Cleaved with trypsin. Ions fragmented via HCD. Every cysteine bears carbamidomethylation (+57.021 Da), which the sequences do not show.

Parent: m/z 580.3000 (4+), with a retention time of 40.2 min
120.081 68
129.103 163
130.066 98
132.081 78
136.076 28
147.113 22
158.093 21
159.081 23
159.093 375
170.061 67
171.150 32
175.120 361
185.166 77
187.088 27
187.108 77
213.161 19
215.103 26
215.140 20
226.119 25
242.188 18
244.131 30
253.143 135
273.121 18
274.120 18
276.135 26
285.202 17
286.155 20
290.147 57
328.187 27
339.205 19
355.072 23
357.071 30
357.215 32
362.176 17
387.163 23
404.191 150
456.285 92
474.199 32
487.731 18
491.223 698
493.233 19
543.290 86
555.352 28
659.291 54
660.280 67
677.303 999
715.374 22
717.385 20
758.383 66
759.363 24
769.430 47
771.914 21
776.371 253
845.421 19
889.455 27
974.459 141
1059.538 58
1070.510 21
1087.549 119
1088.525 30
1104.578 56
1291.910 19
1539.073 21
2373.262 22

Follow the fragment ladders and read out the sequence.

At charge 4+, a precursor m/z of 580.3000 gives a neutral mass of 2317.171 Da.

The y-ion series, read from the C-terminus, with a start of 19.018 (water plus a proton):
y1 175.120: +156.102 = R
y2 290.147: +115.027 = D
y3 404.191: +114.044 = N
y4 491.223: +87.032 = S
y5 677.303: +186.080 = W
y6 776.371: +99.068 = V
y7 889.455: +113.084 = L/I
Remainder from the last y ion to MH+: 1428.72 = a gap that this step does not resolve

b series (read from the N-terminus; start 1.007, a proton):
b2 285.202: +284.195 = possibly K + R (order not shown)
b4 543.290: +258.088 = possibly E + E
b6 758.383: +215.093 = possibly N + T, or Q + S (order not shown)
b7 845.421: +87.038 = S
b8 974.459: +129.038 = E
b9 1087.549: +113.090 = L/I

Joining the ladders at b 1087.549 and y 889.455: 342.18 = possibly R + W (order not shown)

Putting the steps together: <284.195><258.088><215.093>SEL<342.18>LVWSNDR. This is not a full sequence. L stands for leucine or isoleucine, which have the same mass.

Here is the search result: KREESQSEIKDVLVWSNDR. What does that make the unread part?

KR accounts for the 284.195 gap (calc. 284.196).
EE accounts for the 258.088 gap (calc. 258.085).
SQ accounts for the 215.093 gap (calc. 215.091).
KDV accounts for the 342.18 gap (calc. 342.190).
The peptide's calculated mass is 2317.166 Da.

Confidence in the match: very strong
Fragment annotation:
- y1, 175.120
- y2, 290.147
- y3, 404.191
- y4, 491.223
- y5, 677.303
- y6, 776.371
- y7, 889.455
- b2, 285.202
- b4, 543.290
- b6, 758.383
- b7, 845.421
- b8, 974.459
- b8++, 487.731
- b9, 1087.549
- b12++, 715.374
- b13++, 771.914
- y1-NH3, 158.093
- y2-NH3, 273.121
- y3-NH3, 387.163
- y4-NH3, 474.199
- y5-H2O, 659.291
- y5-NH3, 660.280
- b9-NH3, 1070.510
- VL-CO internal, 185.166
- DV-CO internal, 187.108
- VL internal, 213.161
- DV internal, 215.103
- IK internal, 242.188
- KD internal, 244.131
- WS internal, 274.120
- VW internal, 286.155
- DVL internal, 328.187
- IKD internal, 357.215
- IKDV internal, 456.285
- Imm-W, 159.093